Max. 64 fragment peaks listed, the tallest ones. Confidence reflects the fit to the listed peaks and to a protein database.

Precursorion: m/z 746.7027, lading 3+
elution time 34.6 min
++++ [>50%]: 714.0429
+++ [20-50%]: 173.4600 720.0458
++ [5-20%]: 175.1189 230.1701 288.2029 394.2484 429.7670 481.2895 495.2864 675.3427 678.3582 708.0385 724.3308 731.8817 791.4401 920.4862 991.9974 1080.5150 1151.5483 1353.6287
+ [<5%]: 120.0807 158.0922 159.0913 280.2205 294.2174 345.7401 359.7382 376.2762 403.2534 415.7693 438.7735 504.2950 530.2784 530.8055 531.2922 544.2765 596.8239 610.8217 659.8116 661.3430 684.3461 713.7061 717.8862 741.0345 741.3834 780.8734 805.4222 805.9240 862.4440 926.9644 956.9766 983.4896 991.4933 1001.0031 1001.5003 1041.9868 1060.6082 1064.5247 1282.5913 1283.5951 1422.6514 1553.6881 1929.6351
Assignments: imm(F) 120.0807; y1-NH3 158.0922; y1 175.1189; tag ion 230.1701; y2 288.2029; b1 2+ 294.2174; b2 2+ 359.7382; b3-H3PO4 2+ 394.2484; b4-H3PO4 2+ 429.7670; b5-H3PO4 2+ 495.2864; b6-H3PO4 2+ 530.8055; y4 531.2922; b5 2+ 544.2765; b7-H3PO4 2+ 610.8217; b7 2+ 659.8116; b8-H3PO4 2+ 675.3427; y5 678.3582; parent-H3PO4 3+ 714.0429; b8 2+ 724.3308; b9-H3PO4 2+ 731.8817; b9 2+ 780.8734; y6 791.4401; b10-H3PO4 2+ 805.4222; b10-H3PO4 2+ iso1 805.9240; b11-H3PO4 2+ 862.4440; y7 920.4862; b12-H3PO4 2+ 926.9644; b6-H3PO4 1060.6082; y8 1080.5150; y9 1151.5483; y10 1282.5913; y10 iso1 1283.5951; y11 1353.6287; y12-H3PO4 1422.6514; y13-H3PO4 1553.6881
Proposed peptide: (+229.16)-K(+229.16)MS(+79.97)AMAC(+57.02)EIFNELR
Conf.: high
Modified residues: a TMT 6/10/11-plex tag on the N-terminus, a TMT 6/10/11-plex tag on K1, phosphorylation on S3 and carbamidomethylation on C7
Theoretical neutral mass: 2237.0814 Da
Matched intensity: 64%
Protein: Kelch-like protein 10 (KLHL10, Q6JEL2)
Residues: 20-33
Species: Homo sapiens
Precursor neutral mass: 2237.086 Da

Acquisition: Species of origin: Homo sapiens. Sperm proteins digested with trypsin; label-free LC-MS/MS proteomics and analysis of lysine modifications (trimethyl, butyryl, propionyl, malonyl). The sample: material: sperm from semen; clinical group: normal. Enzyme used for proteolysis: trypsin. Fragmentation by HCD; spectra measured on Orbitrap Fusion.